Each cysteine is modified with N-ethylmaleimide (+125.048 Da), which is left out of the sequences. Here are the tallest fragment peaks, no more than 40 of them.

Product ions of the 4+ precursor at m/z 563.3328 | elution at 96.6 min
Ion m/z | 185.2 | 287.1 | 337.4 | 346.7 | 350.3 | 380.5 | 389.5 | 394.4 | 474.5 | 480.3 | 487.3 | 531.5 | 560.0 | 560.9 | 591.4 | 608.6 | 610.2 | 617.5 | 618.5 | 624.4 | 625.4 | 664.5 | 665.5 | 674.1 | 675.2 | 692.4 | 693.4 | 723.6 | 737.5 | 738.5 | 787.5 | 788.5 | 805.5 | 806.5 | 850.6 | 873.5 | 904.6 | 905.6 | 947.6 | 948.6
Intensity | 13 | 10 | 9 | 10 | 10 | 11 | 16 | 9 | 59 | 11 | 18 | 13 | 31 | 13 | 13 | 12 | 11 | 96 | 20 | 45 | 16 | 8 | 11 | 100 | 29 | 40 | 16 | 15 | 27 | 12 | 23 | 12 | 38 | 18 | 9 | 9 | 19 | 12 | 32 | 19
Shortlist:
1. LVHLQTLVLN(deam)GNPLLHAQLR (moderate, 80%)
2. LVHLQTLVLNGN(deam)PLLHAQLR (very weak, 5%)
Ion assignments, assuming the first: 185.2 -> a2, 346.7 -> b6^2, 350.3 -> b3, 474.5 -> y8^2, 487.3 -> y4, 531.5 -> y9^2, 560.0 -> y10^2, 591.4 -> b5, 617.5 -> y11^2, 624.4 -> y5, 625.4 -> y5 iso1, 674.1 -> y12^2, 692.4 -> b6, 693.4 -> b6 iso1, 723.6 -> y13^2, 737.5 -> y6, 738.5 -> y6 iso1, 787.5 -> b7-18, 805.5 -> b7, 806.5 -> b7 iso1, 850.6 -> y7, 873.5 -> b16-18^2, 904.6 -> b8, 905.6 -> b8 iso1, 947.6 -> y8, 948.6 -> y8 iso1

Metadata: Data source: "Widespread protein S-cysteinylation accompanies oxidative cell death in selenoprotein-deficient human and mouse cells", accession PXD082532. Organisms in this study: Homo sapiens and Mus musculus. The sample: extract: in-gel tryptic digest. Protease for the digest: trypsin. These are HCD spectra acquired on Orbitrap Fusion Lumos. Low-resolution MS/MS; allow 0.5 m/z on fragment masses.